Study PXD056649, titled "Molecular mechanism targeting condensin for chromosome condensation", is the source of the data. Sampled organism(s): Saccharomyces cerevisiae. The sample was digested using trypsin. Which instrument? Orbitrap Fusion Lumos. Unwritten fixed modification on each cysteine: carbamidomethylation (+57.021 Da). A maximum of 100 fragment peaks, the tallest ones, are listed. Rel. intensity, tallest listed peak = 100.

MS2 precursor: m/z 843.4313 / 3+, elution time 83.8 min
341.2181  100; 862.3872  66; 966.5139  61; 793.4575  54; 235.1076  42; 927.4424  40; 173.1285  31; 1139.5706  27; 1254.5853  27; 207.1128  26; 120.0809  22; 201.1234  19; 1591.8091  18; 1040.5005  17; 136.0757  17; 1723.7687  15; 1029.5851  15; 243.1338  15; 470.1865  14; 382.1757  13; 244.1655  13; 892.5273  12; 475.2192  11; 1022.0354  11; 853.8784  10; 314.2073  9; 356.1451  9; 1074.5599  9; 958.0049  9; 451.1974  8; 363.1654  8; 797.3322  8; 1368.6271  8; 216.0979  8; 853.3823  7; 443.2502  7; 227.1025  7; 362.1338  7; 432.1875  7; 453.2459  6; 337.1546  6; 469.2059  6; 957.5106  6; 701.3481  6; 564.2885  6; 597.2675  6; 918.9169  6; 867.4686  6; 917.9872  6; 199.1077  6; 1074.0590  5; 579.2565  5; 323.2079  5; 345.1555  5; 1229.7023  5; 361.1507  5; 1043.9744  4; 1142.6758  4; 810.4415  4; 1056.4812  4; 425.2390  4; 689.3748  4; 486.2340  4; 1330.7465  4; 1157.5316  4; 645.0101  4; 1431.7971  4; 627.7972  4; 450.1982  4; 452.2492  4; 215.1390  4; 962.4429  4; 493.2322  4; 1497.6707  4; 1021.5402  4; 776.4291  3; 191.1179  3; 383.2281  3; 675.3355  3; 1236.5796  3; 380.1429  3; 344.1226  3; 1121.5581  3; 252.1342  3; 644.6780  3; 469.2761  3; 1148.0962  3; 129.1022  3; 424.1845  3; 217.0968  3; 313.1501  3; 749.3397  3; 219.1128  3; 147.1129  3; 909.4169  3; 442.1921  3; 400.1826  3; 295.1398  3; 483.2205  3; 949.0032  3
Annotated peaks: 120.0809 is immonium F, 129.1022 is y1-H2O, 136.0757 is immonium Y, 147.1129 is y1, 173.1285 is internal-SL-CO, 191.1179 is internal-AF-CO, 199.1077 is internal-PT, 201.1234 is internal-SL, 207.1128 is a2, 216.0979 is internal-SQ, 217.0968 is b2-H2O, 219.1128 is internal-AF, 235.1076 is b2, 244.1655 is y2, 295.1398 is internal-SQP-H2O, 313.1501 is internal-SQP, 323.2079 is y3-H2O, 341.2181 is y3, 345.1555 is internal-FSQ-H2O, 363.1654 is internal-FSQ, 382.1757 is b3, 400.1826 is internal-PTNS, 451.1974 is b4-H2O, 452.2492 is y4-NH3, 453.2459 is internal-PNLQ, 469.2059 is b4, 469.2761 is y4, 579.2565 is b5-H2O, 597.2675 is b5, 776.4291 is y7-NH3, 793.4575 is y7, 810.4415 is y15++, 867.4686 is y16++, 892.5273 is y8, 909.4169 is b8, 917.9872 is y17++, 957.5106 is y18-H2O++, 958.0049 is y18-NH3++, 966.5139 is y18++, 1021.5402 is y19-H2O++, 1022.0354 is y19-NH3++, 1029.5851 is y9, 1074.0590 is y20++, 1074.5599 is y20++ iso1, 1142.6758 is y10, 1229.7023 is y11, 1330.7465 is y12, 1431.7971 is y13
Plausible peptides:
- YAFSQPTNSTTTSLHVPNLQPPK [99%]
Modified residues: none; Formula: C113H174N30O36; Mass error: +0.5 ppm; Cleavages seen: 18 of 22; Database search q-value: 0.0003; Protein match: Structural maintenance of chromosomes protein 4 (SMC4, Q12267); Organism: Saccharomyces cerevisiae; Measured neutral mass: 2527.272 Da